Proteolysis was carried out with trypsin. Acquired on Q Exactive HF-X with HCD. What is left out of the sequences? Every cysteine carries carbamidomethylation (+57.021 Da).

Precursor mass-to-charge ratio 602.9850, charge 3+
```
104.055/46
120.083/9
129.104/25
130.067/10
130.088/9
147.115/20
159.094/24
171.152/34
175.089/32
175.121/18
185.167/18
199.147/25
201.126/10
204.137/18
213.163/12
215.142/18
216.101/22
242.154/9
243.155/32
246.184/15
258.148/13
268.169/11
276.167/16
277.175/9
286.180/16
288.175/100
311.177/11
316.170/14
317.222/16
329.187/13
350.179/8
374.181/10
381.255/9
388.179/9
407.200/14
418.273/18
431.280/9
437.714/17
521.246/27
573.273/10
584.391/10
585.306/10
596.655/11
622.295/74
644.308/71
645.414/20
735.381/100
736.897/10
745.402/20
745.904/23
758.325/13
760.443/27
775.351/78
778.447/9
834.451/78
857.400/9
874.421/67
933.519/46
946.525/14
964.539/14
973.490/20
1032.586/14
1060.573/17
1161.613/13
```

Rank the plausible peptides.
AAGKDNAM[Oxidation]VVVITNMEK
Probability correct: 99%
Lower-ranked matches: none in contention

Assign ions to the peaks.
y6 735.381, y7 834.451, b8 775.351, y5 622.295, b9 874.421, y8 933.519, M immonium 104.055, int. VV-CO 171.152, y4 521.246, y1-H2O 129.104, int. VV 199.147, int. TN 216.101, y1 147.115, b10 973.490, int. IT 215.142, int. VI-CO 185.167, b9++ 437.714, y9 1032.586, y3 407.200, b8-NH3 758.325, y2-H2O 258.148, y10-H2O 1161.613, int. ITN 329.187, int. VI 213.163, b4-NH3 311.177, b8++ 388.179, y1-NH3 130.088, b9-NH3 857.400

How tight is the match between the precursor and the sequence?
Calculation gives m/z 602.9745, hence an error of +17.5 ppm.